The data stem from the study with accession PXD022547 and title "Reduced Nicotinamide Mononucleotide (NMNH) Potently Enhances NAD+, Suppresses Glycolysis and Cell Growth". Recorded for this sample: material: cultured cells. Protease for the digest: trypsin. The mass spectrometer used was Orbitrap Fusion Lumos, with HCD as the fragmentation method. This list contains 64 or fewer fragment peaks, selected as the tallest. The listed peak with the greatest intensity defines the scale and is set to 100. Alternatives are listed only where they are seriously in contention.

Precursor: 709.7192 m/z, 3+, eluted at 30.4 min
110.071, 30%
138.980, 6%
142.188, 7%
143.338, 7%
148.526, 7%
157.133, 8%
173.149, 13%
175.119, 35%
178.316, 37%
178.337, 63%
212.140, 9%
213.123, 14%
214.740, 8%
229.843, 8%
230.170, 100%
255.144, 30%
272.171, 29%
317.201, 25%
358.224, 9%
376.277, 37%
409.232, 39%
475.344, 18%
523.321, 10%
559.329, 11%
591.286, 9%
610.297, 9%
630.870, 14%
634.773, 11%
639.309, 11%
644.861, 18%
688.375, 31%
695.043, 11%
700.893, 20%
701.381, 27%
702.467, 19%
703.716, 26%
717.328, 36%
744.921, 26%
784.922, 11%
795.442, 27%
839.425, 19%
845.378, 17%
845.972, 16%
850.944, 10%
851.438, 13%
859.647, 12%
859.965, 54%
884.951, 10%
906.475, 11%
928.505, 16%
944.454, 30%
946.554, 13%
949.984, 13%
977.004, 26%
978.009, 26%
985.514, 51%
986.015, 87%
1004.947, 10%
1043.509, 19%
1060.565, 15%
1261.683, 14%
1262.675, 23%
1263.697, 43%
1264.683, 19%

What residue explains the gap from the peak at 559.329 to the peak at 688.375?
Between the peaks lies a gap of 129.046, matching glutamate (E), for which the residue mass is 129.043.

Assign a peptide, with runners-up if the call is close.
#1 (tmt)-SLEEK(tmt)NESLTEHPR [very high]

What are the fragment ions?
230.170: cleaved tag, 859.965: b(11)^2, 409.232: y(3), 175.119: y(1), 688.375: b(4), 255.144: y(2)-NH3, 110.071: immonium H, 272.171: y(2), 795.442: b(10)^2, 744.921: b(9)^2, 703.716: prec-H2O^3, 977.004: b(13)^2, 317.201: b(1), 839.425: y(7), 644.861: b(7)^2, 928.505: b(12)^2, 851.438: b(11)-NH3^2, 559.329: b(3), 784.922: y(11)^2, 639.309: y(5), 850.944: b(11)-H2O^2, 523.321: b(5)^2

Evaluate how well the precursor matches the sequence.
Theoretical m/z = 709.7197, thus error = -0.7 ppm.

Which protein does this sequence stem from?
Protein SCAF11 (SCAF11, Q99590), residues 680 to 693.

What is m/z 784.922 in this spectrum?
The peak at m/z 784.922 belongs to y(11)^2, i.e. the last 11 residues (EKNESLTEHPR), charge 2+.

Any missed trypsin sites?
1: after K5.